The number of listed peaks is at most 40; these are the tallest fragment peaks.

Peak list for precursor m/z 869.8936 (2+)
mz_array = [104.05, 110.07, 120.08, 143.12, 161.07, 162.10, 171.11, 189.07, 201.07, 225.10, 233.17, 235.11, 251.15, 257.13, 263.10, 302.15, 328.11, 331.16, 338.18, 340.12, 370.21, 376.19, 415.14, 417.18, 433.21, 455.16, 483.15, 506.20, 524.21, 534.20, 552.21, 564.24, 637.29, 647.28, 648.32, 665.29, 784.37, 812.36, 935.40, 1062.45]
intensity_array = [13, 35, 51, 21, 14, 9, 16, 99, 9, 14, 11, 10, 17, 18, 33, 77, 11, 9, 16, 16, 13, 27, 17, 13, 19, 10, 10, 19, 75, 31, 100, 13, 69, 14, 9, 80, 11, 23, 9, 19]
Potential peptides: {"MGLFDIPDDSHLFTM": "90%"}
Mods: none | Molecular formula: C78H115N17O24S2 | Calculated mass: 1737.7742 Da | Share of listed intensity explained: 56% | Bond coverage: 4 of 14 | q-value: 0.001 | From protein: DUF357 domain-containing protein (FQA18_16700, A0A558G503) | Organism: Haloferax volcanii | Measured neutral mass: 1737.773 Da
Assignments: 648.32 y5, 1062.45 y9, 189.07 b2, 302.15 b3, 161.07 a2, 328.11 int. PDD, 338.18 int. SHL, 340.12 int. DSH, 376.19 int. LFD, 415.14 int. PDDS, 433.21 int. GLFD, 552.21 int. PDDSH, 665.29 int. PDDSHL, 104.05 immonium M, 110.07 immonium H, 120.08 immonium F

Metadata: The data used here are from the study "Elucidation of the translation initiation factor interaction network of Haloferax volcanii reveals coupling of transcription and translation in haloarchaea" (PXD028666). Biological source: Haloferax volcanii. The sample: material: cytoplasmic extract, nickel affinity eluate; extract: His6-tag co-affinity isolation, tryptic digest. Enzyme used for proteolysis: trypsin. Instrument = LTQ Orbitrap Velos; fragmentation = HCD.